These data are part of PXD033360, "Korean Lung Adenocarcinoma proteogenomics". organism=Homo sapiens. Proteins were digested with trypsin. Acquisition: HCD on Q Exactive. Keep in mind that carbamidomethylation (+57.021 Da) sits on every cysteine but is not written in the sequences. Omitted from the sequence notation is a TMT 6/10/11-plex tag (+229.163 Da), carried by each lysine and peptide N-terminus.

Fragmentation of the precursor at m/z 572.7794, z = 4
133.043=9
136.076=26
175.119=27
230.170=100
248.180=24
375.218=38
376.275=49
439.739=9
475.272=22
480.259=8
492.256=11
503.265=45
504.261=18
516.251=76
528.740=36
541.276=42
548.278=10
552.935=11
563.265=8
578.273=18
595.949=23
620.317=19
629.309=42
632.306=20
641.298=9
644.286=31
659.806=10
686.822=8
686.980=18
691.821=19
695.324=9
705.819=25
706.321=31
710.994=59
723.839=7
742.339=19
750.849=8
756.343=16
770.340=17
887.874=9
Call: SGEERQDYSEECGRK (firm)
PTMs: only the fixed ones | Formula: C87[13C]8H152N26[15N]2O35S | Precursor error: -0.9 ppm | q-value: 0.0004 | Protein: Phostensin (PPP1R18, Q6NYC8) | Organism: Homo sapiens | Measured neutral mass: 2287.088 Da
Annotation: 133.043 imm(C(cam)) | 136.076 imm(Y) | 230.170 cleaved tag | 375.218 y4^2+ | 376.275 y1 | 439.739 y5^2+ | 475.272 a3 | 503.265 b3 | 504.261 y6^2+ | 516.251 b7^2+ | 552.935 y11^3+ | 595.949 y12^3+ | 629.309 y8^2+ | 632.306 b4 | 641.298 b9^2+ | 686.822 y9^2+ | 705.819 b10^2+ | 706.321 b10^2+ 13C | 742.339 y10-NH3^2+ | 750.849 y10^2+ | 770.340 b11^2+